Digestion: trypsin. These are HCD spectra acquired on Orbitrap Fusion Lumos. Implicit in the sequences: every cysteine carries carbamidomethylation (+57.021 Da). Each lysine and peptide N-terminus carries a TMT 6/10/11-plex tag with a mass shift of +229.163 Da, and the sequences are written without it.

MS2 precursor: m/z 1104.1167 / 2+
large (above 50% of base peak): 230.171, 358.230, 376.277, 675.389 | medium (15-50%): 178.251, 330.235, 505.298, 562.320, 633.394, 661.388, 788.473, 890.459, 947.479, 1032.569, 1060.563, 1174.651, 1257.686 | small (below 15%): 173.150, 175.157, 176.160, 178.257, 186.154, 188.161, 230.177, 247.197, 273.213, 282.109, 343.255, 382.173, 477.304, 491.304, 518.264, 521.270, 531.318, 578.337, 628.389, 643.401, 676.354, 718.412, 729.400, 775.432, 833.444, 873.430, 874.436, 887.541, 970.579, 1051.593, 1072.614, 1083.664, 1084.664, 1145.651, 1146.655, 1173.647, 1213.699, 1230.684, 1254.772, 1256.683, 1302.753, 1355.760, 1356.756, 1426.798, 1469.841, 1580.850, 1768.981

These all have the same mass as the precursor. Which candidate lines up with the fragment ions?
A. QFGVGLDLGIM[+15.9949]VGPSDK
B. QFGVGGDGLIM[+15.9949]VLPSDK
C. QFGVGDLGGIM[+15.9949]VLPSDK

QFGVGGDGLIM[+15.9949]VLPSDK, candidate B.

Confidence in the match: confident
Fragment annotation: y4 675.389, tag ion 230.171, y1 376.277, b1 358.230, b7 890.459, b9 1060.563, b8 947.479, b3 562.320, b4 661.388, y5 788.473, a1 330.235, a9 1032.569, b11-CH4SO+i 1257.686, b2 505.298, a4 633.394, b10+i 1174.651, b10 1173.647, y7-CH4SO 970.579, b11-CH4SO 1256.683, a2 477.304, y2 491.304, b5 718.412, b6 775.432, y6 887.541, a10 1145.651, b12-CH4SO+i 1356.756, b12-CH4SO 1355.760, y8-CH4SO+i 1084.664, y8-CH4SO 1083.664, b7-NH3+i 874.436, y3 578.337, b7-NH3 873.430